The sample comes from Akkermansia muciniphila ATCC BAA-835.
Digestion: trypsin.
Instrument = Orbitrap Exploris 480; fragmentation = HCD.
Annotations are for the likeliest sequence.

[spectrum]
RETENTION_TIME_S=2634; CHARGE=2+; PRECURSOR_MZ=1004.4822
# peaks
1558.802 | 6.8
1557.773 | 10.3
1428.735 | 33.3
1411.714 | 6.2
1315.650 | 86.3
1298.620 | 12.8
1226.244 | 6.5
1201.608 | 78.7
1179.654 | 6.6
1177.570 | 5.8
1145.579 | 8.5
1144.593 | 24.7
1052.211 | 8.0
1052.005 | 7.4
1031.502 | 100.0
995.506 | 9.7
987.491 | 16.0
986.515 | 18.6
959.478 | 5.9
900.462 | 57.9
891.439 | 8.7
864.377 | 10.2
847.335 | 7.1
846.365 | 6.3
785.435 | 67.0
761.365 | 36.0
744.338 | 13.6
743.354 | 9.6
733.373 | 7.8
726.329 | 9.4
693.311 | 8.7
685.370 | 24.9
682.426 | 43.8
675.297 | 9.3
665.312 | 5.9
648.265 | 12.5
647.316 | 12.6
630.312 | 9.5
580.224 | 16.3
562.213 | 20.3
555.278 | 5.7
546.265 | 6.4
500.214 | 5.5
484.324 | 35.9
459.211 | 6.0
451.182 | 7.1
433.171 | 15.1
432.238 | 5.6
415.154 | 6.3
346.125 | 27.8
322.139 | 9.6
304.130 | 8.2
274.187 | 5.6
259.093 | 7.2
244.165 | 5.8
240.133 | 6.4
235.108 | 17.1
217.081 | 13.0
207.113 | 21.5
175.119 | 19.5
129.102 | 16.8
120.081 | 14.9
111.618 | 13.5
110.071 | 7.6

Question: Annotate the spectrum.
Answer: imm. F = 120.08 | y1 = 175.12 | a2 = 207.11 | internal SE = 217.08 | b2 = 235.11 | internal EE = 259.09 | y2 = 274.19 | b3-H2O = 304.13 | b3 = 322.14 | internal SEE = 346.13 | b4-H2O = 433.17 | b4 = 451.18 | internal SEEL = 459.21 | y4 = 484.32 | b5-H2O = 562.21 | b5 = 580.22 | a6 = 665.31 | b6-H2O = 675.30 | y6 = 682.43 | b6 = 693.31 | y7 = 785.44 | b8-H2O = 846.37 | b8 = 864.38 | y8 = 900.46 | y9 = 1031.50 | y10 = 1144.59 | y11 = 1201.61 | y12-NH3 = 1298.62 | y12 = 1315.65 | y13-NH3 = 1411.71 | y13 = 1428.74 | y14 = 1557.77

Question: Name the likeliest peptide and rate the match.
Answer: SFSEELNGLMDCPTPLVR
Posterior probability: 99%
Close rivals: none

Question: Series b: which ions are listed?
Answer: b2, b3, b4, b5, b6 and b8.

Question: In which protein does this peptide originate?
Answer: Biotin and thiamin synthesis associated (Amuc_1117, B2UR58), residues 2 to 19.

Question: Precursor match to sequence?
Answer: The expected m/z is 1004.4794, making the error +2.8 ppm.